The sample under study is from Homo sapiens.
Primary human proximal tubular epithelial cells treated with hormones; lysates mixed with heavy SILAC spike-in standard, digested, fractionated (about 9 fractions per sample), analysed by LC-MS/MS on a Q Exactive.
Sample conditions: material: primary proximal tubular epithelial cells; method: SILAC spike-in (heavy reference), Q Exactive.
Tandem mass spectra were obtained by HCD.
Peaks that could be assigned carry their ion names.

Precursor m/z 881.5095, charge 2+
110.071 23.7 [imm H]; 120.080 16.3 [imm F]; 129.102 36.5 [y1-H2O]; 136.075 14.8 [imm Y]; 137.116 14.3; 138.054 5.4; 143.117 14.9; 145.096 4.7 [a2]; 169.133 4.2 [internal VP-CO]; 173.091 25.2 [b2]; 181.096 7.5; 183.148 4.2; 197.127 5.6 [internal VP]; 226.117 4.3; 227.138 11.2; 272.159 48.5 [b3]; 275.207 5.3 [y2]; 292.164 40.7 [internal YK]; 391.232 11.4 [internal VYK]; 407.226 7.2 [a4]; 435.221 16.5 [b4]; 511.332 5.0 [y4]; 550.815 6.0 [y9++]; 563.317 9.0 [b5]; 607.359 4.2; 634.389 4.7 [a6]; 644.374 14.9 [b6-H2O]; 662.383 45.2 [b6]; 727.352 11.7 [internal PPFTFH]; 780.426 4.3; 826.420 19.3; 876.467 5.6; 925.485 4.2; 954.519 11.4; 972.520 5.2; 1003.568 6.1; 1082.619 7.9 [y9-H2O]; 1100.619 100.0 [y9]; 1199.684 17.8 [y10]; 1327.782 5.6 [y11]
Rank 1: TAVYKVPPFTFHVKK - 99%
Molecular formula: C87H132N20O19 | Species: Homo sapiens | Stretches of unproven order: T1-A2, P7-F11, H12-V13